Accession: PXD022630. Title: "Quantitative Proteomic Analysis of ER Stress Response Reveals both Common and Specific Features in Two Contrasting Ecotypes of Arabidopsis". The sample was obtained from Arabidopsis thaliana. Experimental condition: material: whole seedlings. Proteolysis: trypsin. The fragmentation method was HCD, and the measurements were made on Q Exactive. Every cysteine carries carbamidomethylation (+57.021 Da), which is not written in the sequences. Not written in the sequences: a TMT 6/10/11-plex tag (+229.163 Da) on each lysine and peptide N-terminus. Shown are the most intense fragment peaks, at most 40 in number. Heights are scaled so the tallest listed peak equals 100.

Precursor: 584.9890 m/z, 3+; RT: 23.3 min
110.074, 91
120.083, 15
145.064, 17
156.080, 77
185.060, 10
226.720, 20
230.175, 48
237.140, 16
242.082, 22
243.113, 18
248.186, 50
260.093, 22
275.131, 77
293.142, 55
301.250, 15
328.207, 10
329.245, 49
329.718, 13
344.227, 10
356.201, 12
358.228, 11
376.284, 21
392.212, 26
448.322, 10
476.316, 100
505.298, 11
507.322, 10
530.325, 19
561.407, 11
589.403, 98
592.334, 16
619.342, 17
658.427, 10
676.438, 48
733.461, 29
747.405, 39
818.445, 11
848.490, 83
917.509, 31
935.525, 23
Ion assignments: b2 at 476.316; b3 at 589.403; imm(H) at 110.074; b6 at 848.490; y1 at 156.080; y2-18 at 275.131; y2 at 293.142; b1 at 329.245; b4 at 676.438; whole tag at 230.175; y7 at 747.405; b7-18 at 917.509; b5 at 733.461; y3 at 392.212; b7 at 935.525; int(SGD-18) at 242.082; int(SGD) at 260.093; int(GAN) at 243.113; int(SG) at 145.064; y5 at 619.342; int(VH) at 237.140; a1 at 301.250; imm(F) at 120.083; int(GANI) at 356.201; y4 at 505.298; y8 at 818.445; a3 at 561.407; b4-18 at 658.427; a2 at 448.322
Match: VFLSGDSAGANIVHH - confident
Mods: only the fixed ones
Elemental formula: C75[13C]4H122N21[15N]O23
Calculated monoisotopic mass: 1751.9158 Da
Precursor error: +16.8 ppm
Cleavages seen: 13 of 14
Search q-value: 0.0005
Measured neutral mass: 1751.945 Da